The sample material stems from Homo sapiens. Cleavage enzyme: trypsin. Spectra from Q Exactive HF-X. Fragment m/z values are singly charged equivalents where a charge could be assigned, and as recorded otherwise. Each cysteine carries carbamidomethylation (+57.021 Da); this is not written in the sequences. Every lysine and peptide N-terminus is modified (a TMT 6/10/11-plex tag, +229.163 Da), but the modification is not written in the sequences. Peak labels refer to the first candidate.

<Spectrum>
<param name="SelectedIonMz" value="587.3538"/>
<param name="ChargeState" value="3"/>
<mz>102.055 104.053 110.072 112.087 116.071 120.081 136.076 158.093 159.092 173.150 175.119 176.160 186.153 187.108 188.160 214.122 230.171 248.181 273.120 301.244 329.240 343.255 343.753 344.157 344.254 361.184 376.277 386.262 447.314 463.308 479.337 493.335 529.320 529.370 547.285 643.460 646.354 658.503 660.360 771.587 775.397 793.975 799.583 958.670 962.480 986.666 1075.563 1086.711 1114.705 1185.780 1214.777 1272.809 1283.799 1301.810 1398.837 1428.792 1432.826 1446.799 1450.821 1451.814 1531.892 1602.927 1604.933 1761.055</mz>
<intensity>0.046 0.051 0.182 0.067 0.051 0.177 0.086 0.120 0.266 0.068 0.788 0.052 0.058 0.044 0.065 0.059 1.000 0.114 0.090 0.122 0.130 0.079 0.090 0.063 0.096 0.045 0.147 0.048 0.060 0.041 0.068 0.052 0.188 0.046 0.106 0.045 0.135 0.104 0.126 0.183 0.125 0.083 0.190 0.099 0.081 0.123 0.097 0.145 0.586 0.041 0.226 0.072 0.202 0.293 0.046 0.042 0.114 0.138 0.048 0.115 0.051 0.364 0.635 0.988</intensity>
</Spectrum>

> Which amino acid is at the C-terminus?
Arginine, i.e. R.

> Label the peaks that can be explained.
imm. E 102.055, imm. R-NH3 112.087, y1-NH3 158.093, imm. W 159.092, y1 175.119, whole tag 230.171, y2-NH3 273.120, a1 301.244, b1 329.240, b2++ 343.753, y3-NH3 344.157, y3 361.184, b4++ 493.335, y5 547.285, y6 646.354, a2 658.503, a3 771.587, y7 775.397, b3 799.583, a5 1086.711, b5 1114.705

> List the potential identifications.
VKLWEVSVADR
P(correct): 0.99
Competing matches: n/a